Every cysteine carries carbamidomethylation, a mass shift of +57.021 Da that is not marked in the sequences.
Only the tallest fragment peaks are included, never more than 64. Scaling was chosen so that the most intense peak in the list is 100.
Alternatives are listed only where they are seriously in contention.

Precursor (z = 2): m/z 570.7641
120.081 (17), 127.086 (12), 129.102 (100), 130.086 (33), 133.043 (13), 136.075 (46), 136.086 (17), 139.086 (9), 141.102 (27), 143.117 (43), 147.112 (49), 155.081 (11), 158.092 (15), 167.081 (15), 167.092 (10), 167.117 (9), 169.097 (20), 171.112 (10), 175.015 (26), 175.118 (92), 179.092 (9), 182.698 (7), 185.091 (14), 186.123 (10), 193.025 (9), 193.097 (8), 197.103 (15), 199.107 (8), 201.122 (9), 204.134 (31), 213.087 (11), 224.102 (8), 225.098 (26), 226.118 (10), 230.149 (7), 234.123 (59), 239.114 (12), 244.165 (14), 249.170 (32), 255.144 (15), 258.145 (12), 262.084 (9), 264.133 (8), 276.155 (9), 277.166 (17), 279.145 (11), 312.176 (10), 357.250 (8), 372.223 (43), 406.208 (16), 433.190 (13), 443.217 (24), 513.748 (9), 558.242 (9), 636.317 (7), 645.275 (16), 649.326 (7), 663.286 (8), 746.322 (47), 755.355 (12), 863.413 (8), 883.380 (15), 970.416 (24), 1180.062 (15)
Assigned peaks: 175.118 [y1], 312.176 [y2], 443.217 [y3], 558.242 [y4], 645.275 [y5], 746.322 [y6], 883.380 [y7], 970.416 [y8], 171.112 [b2], 258.145 [b3], 158.092 [y1-NH3], 433.190 [y7-H2O++], 143.117 [a2], 230.149 [a3]
Rank 1: AVSHTSDMHR
Chance of being right: 99%
Mods: none | Molecular formula: C45H73N17O16S | Precursor error: -0.5 ppm | Matched intensity: 27% | Cleavages seen: 8 of 9 | Organism: Homo sapiens | Neutral mass: 1139.514 Da | Termini: one end was not made by the enzyme | Residues the ladder does not order: A1-V2

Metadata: The material is from Homo sapiens. Sample conditions: strain: OCI-AML5; material: cells. Protein digestion was performed with trypsin. Spectra from Q Exactive HF, fragmentation method HCD.